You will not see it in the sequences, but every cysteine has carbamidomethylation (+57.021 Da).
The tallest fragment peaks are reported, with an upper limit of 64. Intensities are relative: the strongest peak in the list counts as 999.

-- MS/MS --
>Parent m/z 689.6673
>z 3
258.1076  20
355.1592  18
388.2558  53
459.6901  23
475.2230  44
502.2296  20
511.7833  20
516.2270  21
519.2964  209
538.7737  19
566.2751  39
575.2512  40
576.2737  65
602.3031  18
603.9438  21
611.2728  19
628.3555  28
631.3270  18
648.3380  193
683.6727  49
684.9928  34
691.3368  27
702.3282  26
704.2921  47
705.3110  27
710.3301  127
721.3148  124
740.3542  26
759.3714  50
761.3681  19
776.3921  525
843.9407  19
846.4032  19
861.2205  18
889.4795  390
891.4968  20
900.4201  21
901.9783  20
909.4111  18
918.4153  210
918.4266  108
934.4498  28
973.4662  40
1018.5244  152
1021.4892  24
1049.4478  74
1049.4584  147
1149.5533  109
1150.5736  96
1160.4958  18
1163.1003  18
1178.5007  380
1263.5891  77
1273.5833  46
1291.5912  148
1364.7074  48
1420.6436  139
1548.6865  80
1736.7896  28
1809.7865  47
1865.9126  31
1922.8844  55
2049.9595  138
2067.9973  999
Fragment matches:
388.2558 → y3 +QLK
519.2964 → y4 +M
648.3380 → y5 +E
776.3921 → y6 +Q
889.4795 → y7 +L
1018.5244 → y8 +E
1149.5533 → y9 +M
1736.7896 → y13
575.2512 → b5
704.2921 → b6 +E
918.4266 → b7 +K(+86.04)
1049.4584 → b8 +M
1178.5007 → b9 +E
1291.5912 → b10 +L
710.3301 → b11^2 +Q
1548.6865 → b12 +E
759.3714 → y6-NH3
566.2751 → y9-H2O^2
900.4201 → b7-H2O
516.2270 → b8-H2O^2
1160.4958 → b9-H2O
1273.5833 → b10-H2O
1263.5891 → a10
683.6727 → prec-H2O^3
258.1076 → internal QE
475.2230 → internal EK(+86.04)M
502.2296 → internal MELQ
Peptide call: AMKDEEK(+86.04)MELQEMQLK
Confidence in the match: probable, 90%
Alternative assignments: n/a
PTMs: hydroxyisobutyrylation on K7; Error: +3.2 ppm; Share of listed intensity explained: 55%; Bonds covered: 10 of 15; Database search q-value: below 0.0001; Residues the ladder does not order: A1-K3, D4-E5, Q14-K16

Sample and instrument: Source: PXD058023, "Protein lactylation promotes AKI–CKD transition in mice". The sample was taken from Mus musculus. Experimental condition: material: kidney. Digested with trypsin. For these measurements the instrument was timsTOF Pro. Fragment peaks have been charge-reduced to 1+ wherever their charge could be determined.